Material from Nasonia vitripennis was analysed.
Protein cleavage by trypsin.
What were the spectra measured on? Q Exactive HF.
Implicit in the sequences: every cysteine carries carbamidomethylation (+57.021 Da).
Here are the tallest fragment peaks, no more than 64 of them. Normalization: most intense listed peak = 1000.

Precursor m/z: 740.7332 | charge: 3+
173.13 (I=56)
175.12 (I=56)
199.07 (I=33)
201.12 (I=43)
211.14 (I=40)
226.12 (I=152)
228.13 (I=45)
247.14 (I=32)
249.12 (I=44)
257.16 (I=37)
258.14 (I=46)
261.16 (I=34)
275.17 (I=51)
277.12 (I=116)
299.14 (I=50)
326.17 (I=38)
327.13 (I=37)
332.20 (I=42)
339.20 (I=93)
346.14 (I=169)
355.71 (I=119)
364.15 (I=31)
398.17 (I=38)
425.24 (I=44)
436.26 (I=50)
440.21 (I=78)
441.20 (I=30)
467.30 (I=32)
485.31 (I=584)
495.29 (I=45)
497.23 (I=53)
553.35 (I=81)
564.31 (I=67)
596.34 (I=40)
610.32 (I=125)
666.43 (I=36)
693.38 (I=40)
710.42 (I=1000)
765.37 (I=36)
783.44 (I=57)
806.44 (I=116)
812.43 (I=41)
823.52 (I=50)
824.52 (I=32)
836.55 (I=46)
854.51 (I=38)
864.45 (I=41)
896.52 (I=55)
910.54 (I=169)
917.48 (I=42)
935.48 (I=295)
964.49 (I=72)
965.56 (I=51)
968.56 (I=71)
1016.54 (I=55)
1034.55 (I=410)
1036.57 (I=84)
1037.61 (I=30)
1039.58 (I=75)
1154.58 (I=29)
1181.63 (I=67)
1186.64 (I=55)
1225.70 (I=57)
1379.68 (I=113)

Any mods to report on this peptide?
None.

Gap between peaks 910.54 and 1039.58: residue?
The gap comes to 129.04. The residue that fits is glutamate (E), residue mass 129.04.

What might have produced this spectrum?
{"LGPGGLDPVEVFESLPQPLQK": 0.99}

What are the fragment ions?
y2 +QK = 275.17; y4 +PL = 485.31; y6 +PQ = 710.42; y6 2+ = 355.71; y8 +SL = 910.54; y9 +E = 1039.58; y10 +F = 1186.64; b6 = 495.29; b7 +D = 610.32; b9 +PV = 806.44; b10 +E = 935.48; b11 +V = 1034.55; b12 +F = 1181.63; y2-H2O = 257.16; y2-NH3 = 258.14; y5-NH3 = 596.34; b10-H2O = 917.48; b11-H2O = 1016.54; b14-H2O = 1379.68; internal-SL-CO = 173.13; internal-SL = 201.12; internal-LP = 211.14; internal-PQ = 226.12; internal-GGL = 228.13; internal-VF = 247.14; internal-FE-CO = 249.12; internal-FE = 277.12; internal-LDP = 326.17; internal-LPQ = 339.20; internal-FES-H2O = 346.14; internal-FES = 364.15; internal-LDPV = 425.24; internal-LPQP = 436.26; internal-PGGLD = 440.21; internal-PQPLQ = 564.31

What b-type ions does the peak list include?
b6, b7, b9, b10, b11 and b12.